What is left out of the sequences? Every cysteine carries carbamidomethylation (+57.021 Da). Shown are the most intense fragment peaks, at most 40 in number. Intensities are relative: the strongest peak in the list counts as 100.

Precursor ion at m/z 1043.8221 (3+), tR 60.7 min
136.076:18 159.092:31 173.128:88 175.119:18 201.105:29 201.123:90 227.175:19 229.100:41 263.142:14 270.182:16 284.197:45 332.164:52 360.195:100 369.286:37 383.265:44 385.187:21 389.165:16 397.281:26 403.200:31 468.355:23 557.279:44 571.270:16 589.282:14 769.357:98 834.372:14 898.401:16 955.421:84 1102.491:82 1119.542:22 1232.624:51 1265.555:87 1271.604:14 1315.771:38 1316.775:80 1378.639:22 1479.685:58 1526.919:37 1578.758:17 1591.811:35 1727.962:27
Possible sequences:
  TVMAWFTEEDLDLVTLYFGEPDSTGHR (confident)
Modifications: none | Elemental formula: C141H205N33O46S | Calculated mass: 3128.4437 Da | Error: +0.2 ppm | Share of listed intensity explained: 56% | Bonds covered: 14 of 26 | Order not shown by the fragments: T1-V2, F6-L13, P21-D22, S23-H26
Matched peaks: 136.076 (imm. Y), 159.092 (imm. W), 173.128 (a2), 175.119 (y1), 201.123 (b2), 332.164 (b3), 385.187 (y7^2), 389.165 (internal MAW), 403.200 (b4), 557.279 (y5), 571.270 (b5-H2O), 589.282 (b5), 769.357 (y7), 898.401 (y8), 955.421 (y9), 1102.491 (y10), 1265.555 (y11), 1378.639 (y12), 1479.685 (y13), 1578.758 (y14)

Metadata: This one is from Homo sapiens. Fragmentation | HCD.